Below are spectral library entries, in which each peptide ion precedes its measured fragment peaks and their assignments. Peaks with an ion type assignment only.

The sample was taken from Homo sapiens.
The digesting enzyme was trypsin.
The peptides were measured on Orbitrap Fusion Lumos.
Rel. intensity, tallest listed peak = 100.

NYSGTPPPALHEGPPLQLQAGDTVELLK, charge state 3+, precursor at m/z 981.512
246.108|10.4 <internal SGT>
250.118|100.0 <a2>
260.194|6.1 <y2>
261.088|16.4 <b2-NH3>
278.113|68.7 <b2>
347.134|9.1 <b3-H2O>
365.145|13.0 <b3>
373.280|14.6 <y3>
476.284|9.5 <internal PPPAL>
495.221|9.3 <a5>
502.324|19.5 <y4>
523.214|12.9 <b5>
702.438|15.0 <y6>
811.461|7.6 <y15²⁺>
874.479|15.1 <y8>
945.525|21.7 <y9>
1056.546|10.3 <y10-NH3>
1073.585|14.8 <y10>
1162.135|20.3 <y22²⁺>
1162.629|36.9 <y22²⁺ isotope>
1186.662|18.7 <y11>
1210.659|76.5 <y23²⁺>
1678.927|10.9 <y16>
Confidence: 0.99